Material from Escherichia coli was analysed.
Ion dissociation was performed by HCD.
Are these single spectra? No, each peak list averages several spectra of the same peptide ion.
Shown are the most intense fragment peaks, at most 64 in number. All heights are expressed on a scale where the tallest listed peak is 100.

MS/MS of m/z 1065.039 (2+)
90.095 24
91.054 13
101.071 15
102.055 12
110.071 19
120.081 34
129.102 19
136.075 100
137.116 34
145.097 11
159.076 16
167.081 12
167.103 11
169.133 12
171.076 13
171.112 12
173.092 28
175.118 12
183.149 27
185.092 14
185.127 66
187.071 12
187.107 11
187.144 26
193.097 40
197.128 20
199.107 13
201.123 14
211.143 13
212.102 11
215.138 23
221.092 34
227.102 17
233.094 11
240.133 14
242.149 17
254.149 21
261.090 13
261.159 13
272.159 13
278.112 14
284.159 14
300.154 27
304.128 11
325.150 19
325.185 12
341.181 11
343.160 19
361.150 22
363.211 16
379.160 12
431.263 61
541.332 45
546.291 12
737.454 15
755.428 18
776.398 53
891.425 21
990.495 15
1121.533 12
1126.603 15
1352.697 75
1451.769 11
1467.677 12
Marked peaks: {"185.13": "y1", "431.26": "y3", "546.29": "y4", "776.40": "y6", "891.43": "y7", "990.50": "y8", "1126.60": "y9", "1352.70": "y11", "1451.77": "y12", "221.09": "b2", "278.11": "b3", "379.16": "b4", "361.15": "b4-H2O", "1467.68": "b14-NH3", "193.10": "a2", "159.08": "internal GT", "169.13": "internal VP-CO", "187.07": "internal AD", "187.14": "internal TL-CO", "197.13": "internal VP", "199.11": "internal PE-CO", "215.14": "internal TL", "227.10": "internal PE", "254.15": "internal GTL-H2O", "272.16": "internal GTL", "300.15": "internal LAD", "363.21": "internal PEK(+8)", "102.06": "Imm-E", "120.08": "Imm-F", "136.08": "Imm-Y"}
Proposed sequence: GYGTLADVPEK(+8)VDMVDVFR(+10)
Match confidence: very high, 99%
Not ruled out: none found
Modifications: a heavy SILAC label on K11 and a heavy SILAC label on R19 | Cleavages seen: 12 of 18 | Source protein: Uncharacterized protein YccU (yccU, P75874) | Location: 60-78